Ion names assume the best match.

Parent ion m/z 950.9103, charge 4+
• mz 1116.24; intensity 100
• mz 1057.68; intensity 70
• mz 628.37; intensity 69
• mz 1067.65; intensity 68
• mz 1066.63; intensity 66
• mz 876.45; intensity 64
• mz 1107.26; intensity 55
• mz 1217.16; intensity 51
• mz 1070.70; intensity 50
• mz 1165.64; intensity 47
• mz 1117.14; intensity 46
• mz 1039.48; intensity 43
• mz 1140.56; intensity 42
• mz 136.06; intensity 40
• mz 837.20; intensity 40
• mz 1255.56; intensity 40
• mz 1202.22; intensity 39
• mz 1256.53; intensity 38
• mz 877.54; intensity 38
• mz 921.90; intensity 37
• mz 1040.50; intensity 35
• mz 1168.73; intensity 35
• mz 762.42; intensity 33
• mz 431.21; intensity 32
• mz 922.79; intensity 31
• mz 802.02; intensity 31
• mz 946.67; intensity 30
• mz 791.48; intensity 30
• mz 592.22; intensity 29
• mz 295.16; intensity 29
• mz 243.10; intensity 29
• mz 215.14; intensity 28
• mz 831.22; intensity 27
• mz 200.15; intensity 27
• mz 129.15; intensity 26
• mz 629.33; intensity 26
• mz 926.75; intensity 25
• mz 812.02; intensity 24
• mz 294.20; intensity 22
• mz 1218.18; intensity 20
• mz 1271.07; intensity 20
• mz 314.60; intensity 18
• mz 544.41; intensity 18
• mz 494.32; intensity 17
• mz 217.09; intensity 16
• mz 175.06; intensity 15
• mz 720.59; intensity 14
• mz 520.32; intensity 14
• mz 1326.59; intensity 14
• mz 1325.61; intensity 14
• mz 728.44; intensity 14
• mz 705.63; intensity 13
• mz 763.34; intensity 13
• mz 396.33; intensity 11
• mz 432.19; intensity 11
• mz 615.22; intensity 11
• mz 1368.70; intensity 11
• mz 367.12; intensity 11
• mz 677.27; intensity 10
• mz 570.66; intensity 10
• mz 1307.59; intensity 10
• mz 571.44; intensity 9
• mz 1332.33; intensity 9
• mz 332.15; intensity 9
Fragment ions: none
Best match: no reliable match
Measured neutral mass: 3799.612 Da

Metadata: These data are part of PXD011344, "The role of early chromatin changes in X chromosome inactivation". Species of origin: Mus musculus. Sample conditions: strain: TX1072 female embryonic stem cell line or derived clone; material: embryonic stem cell nuclear extract; extract: anti-FLAG immunoprecipitation, on-bead digest. Digestion of the proteins employed trypsin. MS instrument: Orbitrap Fusion | fragmentation: HCD. MS2 resolution: low (0.5 m/z tolerance).